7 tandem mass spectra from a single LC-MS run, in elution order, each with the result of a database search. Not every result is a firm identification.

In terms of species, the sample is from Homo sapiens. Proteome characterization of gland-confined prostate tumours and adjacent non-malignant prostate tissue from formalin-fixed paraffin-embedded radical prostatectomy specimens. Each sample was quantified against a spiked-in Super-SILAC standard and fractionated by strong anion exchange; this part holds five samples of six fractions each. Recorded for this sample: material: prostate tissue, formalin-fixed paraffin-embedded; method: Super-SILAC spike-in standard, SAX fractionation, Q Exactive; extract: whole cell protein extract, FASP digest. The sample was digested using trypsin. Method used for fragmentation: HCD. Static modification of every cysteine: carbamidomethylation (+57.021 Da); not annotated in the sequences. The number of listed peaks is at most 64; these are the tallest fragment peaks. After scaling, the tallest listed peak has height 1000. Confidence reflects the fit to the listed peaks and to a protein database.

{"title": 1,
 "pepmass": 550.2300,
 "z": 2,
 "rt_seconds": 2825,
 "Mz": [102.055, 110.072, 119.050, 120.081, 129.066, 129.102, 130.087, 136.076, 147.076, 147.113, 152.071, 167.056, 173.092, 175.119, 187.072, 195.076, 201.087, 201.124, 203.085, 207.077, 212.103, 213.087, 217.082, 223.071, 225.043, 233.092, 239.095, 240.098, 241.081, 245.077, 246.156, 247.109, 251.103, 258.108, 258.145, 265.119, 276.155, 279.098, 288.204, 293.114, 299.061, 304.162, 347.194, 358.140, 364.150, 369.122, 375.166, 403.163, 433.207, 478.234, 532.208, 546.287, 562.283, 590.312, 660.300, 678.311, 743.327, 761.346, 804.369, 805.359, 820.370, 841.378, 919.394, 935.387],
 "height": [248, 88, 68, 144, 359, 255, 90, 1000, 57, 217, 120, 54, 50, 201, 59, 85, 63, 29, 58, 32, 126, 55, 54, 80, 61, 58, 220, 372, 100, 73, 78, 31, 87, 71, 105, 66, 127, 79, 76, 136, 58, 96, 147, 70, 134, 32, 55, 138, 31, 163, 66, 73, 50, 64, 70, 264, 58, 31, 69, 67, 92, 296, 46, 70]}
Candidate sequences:
#1 EQYEAMAEK with an M+1 precursor	0.90
Calculated monoisotopic mass: 1097.4699 Da | Species: Homo sapiens | Observed mass: 1098.445 Da (M+1 peak)
Assigned peaks: imm Y at 136.076 | b2-H2O at 240.098 | y7 at 841.378 | y6 at 678.311 | y1-H2O at 129.102 | a1 at 102.055 | y1 at 147.113 | y4 at 478.234 | y3 at 347.194 | b3-H2O at 403.163 | YE internal at 293.114 | YEA internal at 364.150 | y2 at 276.155 | y2-H2O at 258.145 | b2-NH3 at 241.081 | y1-NH3 at 130.087 | b2 at 258.108 | y6-H2O at 660.300 | b4-H2O at 532.208 | YE-CO internal at 265.119 | EA internal at 201.087 | AM internal at 203.085 | EA-CO internal at 173.092

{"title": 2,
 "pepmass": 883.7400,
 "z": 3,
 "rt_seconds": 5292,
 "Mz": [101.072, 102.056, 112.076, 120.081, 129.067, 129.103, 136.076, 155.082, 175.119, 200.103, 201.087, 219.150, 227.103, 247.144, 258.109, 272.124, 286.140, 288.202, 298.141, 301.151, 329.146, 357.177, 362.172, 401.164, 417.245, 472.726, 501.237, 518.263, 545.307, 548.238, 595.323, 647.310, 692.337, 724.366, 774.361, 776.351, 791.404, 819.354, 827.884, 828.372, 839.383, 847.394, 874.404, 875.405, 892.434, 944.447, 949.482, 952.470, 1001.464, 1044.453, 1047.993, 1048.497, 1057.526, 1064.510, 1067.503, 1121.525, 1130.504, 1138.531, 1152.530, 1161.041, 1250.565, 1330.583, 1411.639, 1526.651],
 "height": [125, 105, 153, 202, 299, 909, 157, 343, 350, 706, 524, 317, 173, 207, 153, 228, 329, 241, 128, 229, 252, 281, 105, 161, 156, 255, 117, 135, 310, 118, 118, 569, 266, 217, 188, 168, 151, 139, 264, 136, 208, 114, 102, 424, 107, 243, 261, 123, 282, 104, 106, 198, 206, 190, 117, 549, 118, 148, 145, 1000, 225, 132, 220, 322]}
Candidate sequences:
#1 GAAEPEAQLSN[+0.9840]HLAEEGPAEGSGEAAR	0.55
#2 GAAEPEAQ[+0.9840]LSNHLAEEGPAEGSGEAAR	0.35
Species: Homo sapiens | Observed mass: 2648.198 Da
Assigned peaks (first sequence): y23++ at 1161.041 | b3 at 200.103 | y7 at 647.310 | y1 at 175.119 | b2 at 129.067 | y11 at 1001.464 | y10++ at 472.726 | b4 at 329.146 | y10 at 944.447 | a4 at 301.151 | AAE internal at 272.124 | y17-H2O++ at 839.383 | y21++ 13C at 1048.497 | y8 at 776.351 | AEG internal at 258.109 | y23-NH3++ at 1152.530 | y14 at 1330.583 | AEP internal at 298.141 | a2 at 101.072 | y12 at 1130.504 | y11++ at 501.237 | y9 at 847.394 | y21++ at 1047.993 | imm E at 102.056

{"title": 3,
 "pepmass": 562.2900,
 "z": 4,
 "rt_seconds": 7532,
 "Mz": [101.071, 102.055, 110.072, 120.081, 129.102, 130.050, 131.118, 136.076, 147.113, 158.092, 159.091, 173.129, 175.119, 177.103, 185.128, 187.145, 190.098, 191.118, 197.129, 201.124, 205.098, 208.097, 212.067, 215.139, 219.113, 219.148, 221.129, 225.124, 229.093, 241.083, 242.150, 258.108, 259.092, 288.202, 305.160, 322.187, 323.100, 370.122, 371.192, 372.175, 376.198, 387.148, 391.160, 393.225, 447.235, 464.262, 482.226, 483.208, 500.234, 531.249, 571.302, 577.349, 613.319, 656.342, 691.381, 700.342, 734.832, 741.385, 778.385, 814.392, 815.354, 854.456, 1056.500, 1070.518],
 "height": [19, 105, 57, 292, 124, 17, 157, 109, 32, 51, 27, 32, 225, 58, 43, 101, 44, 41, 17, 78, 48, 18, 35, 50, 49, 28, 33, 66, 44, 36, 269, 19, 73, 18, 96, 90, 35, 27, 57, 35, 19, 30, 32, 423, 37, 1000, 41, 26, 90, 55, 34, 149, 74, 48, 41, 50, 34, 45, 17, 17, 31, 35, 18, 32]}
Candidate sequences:
#1 LQEEIQLKEEAEN[+0.9840]NLAAFR	0.60
#2 LQEEIQLKEEAENNLAAFR with an M+1 precursor	0.30
#3 LQEEIQLKEEAENN[+0.9840]LAAFR	0.10
Species: Homo sapiens | Observed mass: 2245.131 Da
Assigned peaks (first sequence): y4 at 464.262 | y3 at 393.225 | imm F at 120.081 | b2 at 242.150 | y1 at 175.119 | y5 at 577.349 | imm E at 102.055 | y2-NH3 at 305.160 | y2 at 322.187 | b4 at 500.234 | b5 at 613.319 | EE internal at 259.092 | b2-NH3 at 225.124 | b3 at 371.192 | y1-NH3 at 158.092 | AF internal at 219.113 | b11++ at 656.342 | b6 at 741.385 | LA internal at 185.128 | y6 at 691.381 | AF-CO internal at 191.118 | b4-H2O at 482.226 | y4-NH3 at 447.235 | EE-H2O internal at 241.083 | b7 at 854.456 | EEI internal at 372.175 | QEE internal at 387.148 | b4-NH3 at 483.208 | imm Q at 101.071 | QE internal at 258.108 | y3-NH3 at 376.198 | b13++ at 778.385

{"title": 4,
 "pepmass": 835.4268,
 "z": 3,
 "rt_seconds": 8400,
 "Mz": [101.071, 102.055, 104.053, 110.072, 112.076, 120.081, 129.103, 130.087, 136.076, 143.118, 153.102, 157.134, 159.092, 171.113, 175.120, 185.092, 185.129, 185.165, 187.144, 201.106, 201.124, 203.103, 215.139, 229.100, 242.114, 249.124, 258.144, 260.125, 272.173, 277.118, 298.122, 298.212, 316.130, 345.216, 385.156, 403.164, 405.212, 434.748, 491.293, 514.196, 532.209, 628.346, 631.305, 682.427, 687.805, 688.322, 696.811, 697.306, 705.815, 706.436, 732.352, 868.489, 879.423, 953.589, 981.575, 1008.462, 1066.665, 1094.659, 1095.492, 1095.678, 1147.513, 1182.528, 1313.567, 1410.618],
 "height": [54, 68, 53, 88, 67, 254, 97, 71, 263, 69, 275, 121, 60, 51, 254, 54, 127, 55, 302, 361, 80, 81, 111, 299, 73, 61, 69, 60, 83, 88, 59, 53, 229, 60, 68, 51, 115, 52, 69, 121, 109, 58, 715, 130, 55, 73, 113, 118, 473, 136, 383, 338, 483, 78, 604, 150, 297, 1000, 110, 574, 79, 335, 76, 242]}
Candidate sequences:
#1 AIIIRN[+0.9840]GEIIPMSSEFTPETER	0.99
Calculated monoisotopic mass: 2503.2628 Da | Species: Homo sapiens | Observed mass: 2503.259 Da
Assigned peaks: b10 at 1094.659 | y5 at 631.305 | b9 at 981.575 | y7 at 879.423 | y12++ at 705.815 | y6 at 732.352 | PM-CO internal at 201.106 | b8 at 868.489 | y10 at 1182.528 | PM internal at 229.100 | a10 at 1066.665 | y1 at 175.120 | imm F at 120.081 | y12 at 1410.618 | y8 at 1008.462 | b6 at 682.427 | b2 at 185.129 | a2 at 157.134 | y12-NH3++ at 697.306 | y3 at 405.212 | y12-H2O++ at 696.811 | y9 at 1095.492 | PMSSE internal at 532.209 | EF internal at 277.118 | y11 at 1313.567 | b9++ at 491.293 | imm E at 102.055 | FT internal at 249.124 | b3 at 298.212 | imm M at 104.053 | b8++ at 434.748 | PMSS internal at 403.164

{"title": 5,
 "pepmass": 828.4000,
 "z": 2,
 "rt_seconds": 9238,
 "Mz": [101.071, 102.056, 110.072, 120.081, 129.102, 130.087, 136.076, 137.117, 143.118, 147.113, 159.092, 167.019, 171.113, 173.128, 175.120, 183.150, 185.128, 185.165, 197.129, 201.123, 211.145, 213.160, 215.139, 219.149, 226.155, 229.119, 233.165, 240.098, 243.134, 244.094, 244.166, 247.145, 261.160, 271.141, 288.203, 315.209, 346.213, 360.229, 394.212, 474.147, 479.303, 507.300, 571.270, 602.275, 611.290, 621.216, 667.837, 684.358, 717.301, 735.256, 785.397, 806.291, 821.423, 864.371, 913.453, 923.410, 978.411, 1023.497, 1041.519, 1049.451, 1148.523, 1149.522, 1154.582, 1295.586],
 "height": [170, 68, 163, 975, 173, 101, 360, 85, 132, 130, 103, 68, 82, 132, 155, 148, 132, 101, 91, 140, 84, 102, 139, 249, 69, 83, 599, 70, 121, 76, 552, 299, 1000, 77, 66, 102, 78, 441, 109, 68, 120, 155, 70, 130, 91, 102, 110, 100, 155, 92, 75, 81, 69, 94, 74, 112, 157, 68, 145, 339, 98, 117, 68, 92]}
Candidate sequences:
#1 FLVFVANFDENDPK with an M+1 precursor	0.90
Calculated monoisotopic mass: 1653.8039 Da | Species: Homo sapiens | Observed mass: 1654.785 Da (M+1 peak)
Assigned peaks: b2 at 261.160 | imm F at 120.081 | a2 at 233.165 | y2 at 244.166 | b3 at 360.229 | y9 at 1049.451 | VF internal at 247.145 | VF-CO internal at 219.149 | y1-H2O at 129.102 | y8 at 978.411 | y6 at 717.301 | b4 at 507.300 | VA-CO internal at 143.118 | y5 at 602.275 | y1 at 147.113 | a4 at 479.303 | y10 13C at 1149.522 | LV internal at 213.160 | LV-CO internal at 185.165 | y1-NH3 at 130.087 | y10 at 1148.523 | y7 at 864.371 | y11 at 1295.586 | VA internal at 171.113 | VFV internal at 346.213 | EN internal at 244.094 | y2-H2O at 226.155 | DEND internal at 474.147 | imm E at 102.056

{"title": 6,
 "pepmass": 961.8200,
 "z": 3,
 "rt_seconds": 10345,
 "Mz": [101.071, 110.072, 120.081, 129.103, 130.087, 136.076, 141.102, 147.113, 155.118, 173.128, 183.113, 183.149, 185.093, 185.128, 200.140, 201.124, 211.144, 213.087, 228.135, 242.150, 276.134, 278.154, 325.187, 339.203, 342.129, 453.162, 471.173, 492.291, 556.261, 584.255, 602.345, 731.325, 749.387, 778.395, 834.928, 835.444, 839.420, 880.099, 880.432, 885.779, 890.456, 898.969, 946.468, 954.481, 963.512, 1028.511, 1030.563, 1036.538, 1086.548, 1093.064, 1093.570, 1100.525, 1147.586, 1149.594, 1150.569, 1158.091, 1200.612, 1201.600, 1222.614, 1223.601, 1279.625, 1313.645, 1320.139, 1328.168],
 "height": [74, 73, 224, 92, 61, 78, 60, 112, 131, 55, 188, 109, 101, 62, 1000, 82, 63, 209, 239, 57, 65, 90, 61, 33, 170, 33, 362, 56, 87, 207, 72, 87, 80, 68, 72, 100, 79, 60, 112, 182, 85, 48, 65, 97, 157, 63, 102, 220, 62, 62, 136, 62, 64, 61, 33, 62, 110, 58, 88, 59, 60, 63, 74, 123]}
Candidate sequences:
#1 NLPDEEIFQQLNQLNSLHQETIMK with an M+1 precursor	0.90
Calculated monoisotopic mass: 2881.4280 Da | Species: Homo sapiens | Observed mass: 2882.438 Da (M+1 peak)
Assigned peaks: a2 at 200.140 | PDEE internal at 471.173 | b2 at 228.135 | imm F at 120.081 | y17++ at 1036.538 | PD internal at 213.087 | PDEEI internal at 584.255 | SL-H2O internal at 183.113 | y22+++ at 885.779 | PDE internal at 342.129 | y18++ 13C at 1093.570 | y22++ at 1328.168 | y1 at 147.113 | y10 at 1200.612 | LP-CO internal at 183.149 | PD-CO internal at 185.093 | y16-NH3++ at 954.481 | y1-H2O at 129.103 | y2 at 278.154 | PDEEIF internal at 731.325 | y15-NH3++ at 890.456 | SL internal at 201.124 | y6 at 749.387 | imm Q at 101.071 | imm H at 110.072 | y14++ at 834.928 | y13++ at 778.395 | FQ internal at 276.134 | LP internal at 211.144 | y18++ at 1093.064 | y9 at 1086.548 | y1-NH3 at 130.087 | b3 at 325.187 | y21++ at 1279.625 | QL internal at 242.150 | y4 at 492.291 | SL-CO internal at 173.128 | y15++ at 898.969

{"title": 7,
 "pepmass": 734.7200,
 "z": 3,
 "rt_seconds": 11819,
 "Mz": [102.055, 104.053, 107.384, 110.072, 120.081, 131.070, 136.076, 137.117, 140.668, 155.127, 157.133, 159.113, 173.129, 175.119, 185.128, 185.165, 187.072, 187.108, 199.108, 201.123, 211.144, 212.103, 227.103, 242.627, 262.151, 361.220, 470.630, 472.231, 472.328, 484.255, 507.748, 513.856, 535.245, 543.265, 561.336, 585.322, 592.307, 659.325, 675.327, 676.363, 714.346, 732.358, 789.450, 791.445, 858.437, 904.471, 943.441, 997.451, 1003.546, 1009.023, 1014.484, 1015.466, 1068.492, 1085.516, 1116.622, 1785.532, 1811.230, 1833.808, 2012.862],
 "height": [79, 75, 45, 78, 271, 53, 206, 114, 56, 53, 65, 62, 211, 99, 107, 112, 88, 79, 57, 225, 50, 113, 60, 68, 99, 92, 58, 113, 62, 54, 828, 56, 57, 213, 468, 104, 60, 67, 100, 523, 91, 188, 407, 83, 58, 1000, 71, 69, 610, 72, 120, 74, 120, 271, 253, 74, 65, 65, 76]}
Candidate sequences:
#1 TPESFLGPNAALVDLDSLVSR with an M+1 precursor	0.90
Calculated monoisotopic mass: 2200.1376 Da | Species: Homo sapiens | Observed mass: 2201.138 Da (M+1 peak)
Assigned peaks: y8 at 904.471 | y9 at 1003.546 | y6 at 676.363 | y5 at 561.336 | y7 at 789.450 | b11 at 1085.516 | imm F at 120.081 | y10 at 1116.622 | SL internal at 201.123 | SL-CO internal at 173.129 | b7 at 732.358 | b11-NH3 at 1068.492 | b10 at 1014.484 | PN internal at 212.103 | AL internal at 185.128 | y11-H2O++ at 585.322 | b6 at 675.327 | y1 at 175.119 | y2 at 262.151 | y3 at 361.220 | b7-H2O at 714.346 | imm E at 102.055 | VS internal at 187.108 | b9 at 943.441 | b10-NH3 at 997.451 | y6-NH3 at 659.325 | AL-CO internal at 157.133 | VS-CO internal at 159.113 | PE internal at 227.103 | b2 at 199.108